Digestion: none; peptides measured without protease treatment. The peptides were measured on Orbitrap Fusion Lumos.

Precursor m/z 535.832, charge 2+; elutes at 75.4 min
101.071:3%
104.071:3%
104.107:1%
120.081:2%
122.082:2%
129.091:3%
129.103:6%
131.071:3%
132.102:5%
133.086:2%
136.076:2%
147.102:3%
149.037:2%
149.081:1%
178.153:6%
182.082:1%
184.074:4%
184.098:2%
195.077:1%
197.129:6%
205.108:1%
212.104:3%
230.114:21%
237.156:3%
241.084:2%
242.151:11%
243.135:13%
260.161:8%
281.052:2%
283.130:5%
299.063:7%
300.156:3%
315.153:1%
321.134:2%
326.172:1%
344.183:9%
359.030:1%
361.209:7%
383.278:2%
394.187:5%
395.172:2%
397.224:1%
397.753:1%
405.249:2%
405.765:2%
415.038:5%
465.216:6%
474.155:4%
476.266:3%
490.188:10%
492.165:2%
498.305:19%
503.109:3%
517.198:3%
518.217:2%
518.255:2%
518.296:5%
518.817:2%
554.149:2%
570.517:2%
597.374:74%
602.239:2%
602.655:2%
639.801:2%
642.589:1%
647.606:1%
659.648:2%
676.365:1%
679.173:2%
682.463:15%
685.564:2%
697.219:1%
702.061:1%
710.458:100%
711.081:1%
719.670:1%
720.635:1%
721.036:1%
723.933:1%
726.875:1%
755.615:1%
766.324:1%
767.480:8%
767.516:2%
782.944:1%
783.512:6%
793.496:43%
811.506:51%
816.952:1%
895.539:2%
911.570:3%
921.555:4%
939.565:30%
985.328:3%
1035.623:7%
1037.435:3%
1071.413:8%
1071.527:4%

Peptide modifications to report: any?
Nope.

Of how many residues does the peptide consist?
A total of 9 residues.

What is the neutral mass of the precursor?
Take the m/z, subtract 1.00728, multiply what remains by 2, and you get 1069.649 Da.

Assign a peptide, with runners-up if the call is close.
1. RIIDVITQI - 99%

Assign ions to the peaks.
ion	m/z
imm Q	101.071
y(1)	132.102
int TQ-18	212.104
int TQ	230.114
y(2)-18	242.151
y(2)-17	243.135
y(2)	260.161
y(3)-17	344.183
y(3)	361.209
b(3)	383.278
b(4)	498.305
b(5)	597.374
a(6)	682.463
b(6)	710.458
a(7)	783.512
b(7)-18	793.496
b(7)	811.506
a(8)	911.570
b(8)-18	921.555
b(8)	939.565

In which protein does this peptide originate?
B2 bradykinin receptor (BDKRB2, P30411), residues 308 to 316.

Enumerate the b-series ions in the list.
b3, b4, b5, b6, b7 and b8.